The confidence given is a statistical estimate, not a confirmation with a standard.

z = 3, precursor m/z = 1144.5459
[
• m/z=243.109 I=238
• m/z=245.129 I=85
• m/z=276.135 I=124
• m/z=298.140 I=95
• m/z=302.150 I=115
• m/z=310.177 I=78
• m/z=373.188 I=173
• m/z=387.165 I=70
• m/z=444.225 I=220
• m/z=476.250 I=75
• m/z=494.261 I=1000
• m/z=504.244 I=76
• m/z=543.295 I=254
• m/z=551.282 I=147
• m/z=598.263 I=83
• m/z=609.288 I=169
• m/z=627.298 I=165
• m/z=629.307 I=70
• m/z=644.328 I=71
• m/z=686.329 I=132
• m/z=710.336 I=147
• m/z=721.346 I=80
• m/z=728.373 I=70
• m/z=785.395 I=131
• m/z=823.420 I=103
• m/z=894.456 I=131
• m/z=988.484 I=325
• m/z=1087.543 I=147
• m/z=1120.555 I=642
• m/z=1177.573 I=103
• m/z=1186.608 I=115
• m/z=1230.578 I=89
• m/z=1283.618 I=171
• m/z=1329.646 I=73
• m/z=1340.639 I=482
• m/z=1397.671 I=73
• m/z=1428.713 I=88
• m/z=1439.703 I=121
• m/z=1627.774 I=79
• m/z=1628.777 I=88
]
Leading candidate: [+57.0215]-GQPFGAAVSTAGEVVFQTGMVGYPEALTDPSYK
Estimated confidence: 35%
Observed mass: 3430.616 Da
Ions assigned: {"b2+": 243.109, "internal-PF": 245.129, "internal-FQ": 276.135, "internal-PEA": 298.140, "internal-PFG": 302.150, "y2+": 310.177, "internal-QPF": 373.188, "internal-PFGAA": 444.225, "y4-H2O+": 476.250, "y4+": 494.261, "internal-PFGAAV": 543.295, "b6-NH3+": 598.263, "y5+": 609.288, "internal-PEALTD": 627.298, "b7+": 686.329, "y6+": 710.336, "b8+": 785.395, "y7+": 823.420, "y8+": 894.456, "y10+": 1120.555, "b13+": 1230.578, "y11+": 1283.618, "b14+": 1329.646, "y12+": 1340.639, "b15+": 1428.713, "y13+": 1439.703, "y15+": 1627.774, "y15+ isotope": 1628.777}

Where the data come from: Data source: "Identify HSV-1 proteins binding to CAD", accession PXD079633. The sample under study is from Homo sapiens. Anti-Flag or IgG agarose pull-down from HSV-1-infected HEK293T expressing Flag-CAD; on-bead DTT/IAA reduction-alkylation, trypsin digestion, C18 desalting; C18 PepMap nanoLC, Q Exactive positive mode, top-14 DDA; Proteome Discoverer SEQUEST with Minora label-free quantification. The sample: strain: HEK293T; material: cell lysate; genotype: overexpression of Flag-tagged CAD; treatment: HSV-1 infection. The enzyme used for digestion was trypsin. The measurements used Q Exactive as the mass spectrometer and HCD for fragmentation.